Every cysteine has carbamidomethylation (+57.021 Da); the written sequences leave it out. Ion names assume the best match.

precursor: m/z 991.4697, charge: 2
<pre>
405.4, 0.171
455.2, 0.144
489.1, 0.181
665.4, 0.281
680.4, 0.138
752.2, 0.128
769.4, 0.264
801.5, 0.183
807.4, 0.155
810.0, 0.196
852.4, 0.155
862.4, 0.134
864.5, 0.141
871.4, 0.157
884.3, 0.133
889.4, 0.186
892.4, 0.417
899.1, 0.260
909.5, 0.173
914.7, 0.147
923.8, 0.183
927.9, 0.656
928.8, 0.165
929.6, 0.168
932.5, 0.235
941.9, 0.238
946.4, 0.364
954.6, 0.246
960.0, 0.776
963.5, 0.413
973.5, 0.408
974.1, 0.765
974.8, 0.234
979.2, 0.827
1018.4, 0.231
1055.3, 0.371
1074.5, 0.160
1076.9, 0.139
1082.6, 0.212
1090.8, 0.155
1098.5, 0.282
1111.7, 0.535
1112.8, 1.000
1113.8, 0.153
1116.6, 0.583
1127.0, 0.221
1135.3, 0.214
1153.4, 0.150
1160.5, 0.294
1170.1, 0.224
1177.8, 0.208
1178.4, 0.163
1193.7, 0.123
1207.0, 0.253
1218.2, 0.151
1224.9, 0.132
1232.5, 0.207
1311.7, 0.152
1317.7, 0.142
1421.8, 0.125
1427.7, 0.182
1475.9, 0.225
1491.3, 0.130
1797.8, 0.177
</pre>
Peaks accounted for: no assignments
Putative peptide: no peptide assigned

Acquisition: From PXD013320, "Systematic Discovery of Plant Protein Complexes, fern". The sample was prepared from Ceratopteris richardii. Conditions of this sample: run type: fraction series; material: frond extract; extract: native extract, size exclusion chromatography. Protein digestion was performed with trypsin. Instrument of acquisition: Orbitrap Fusion. Expect fragment mass errors of up to 0.5 m/z.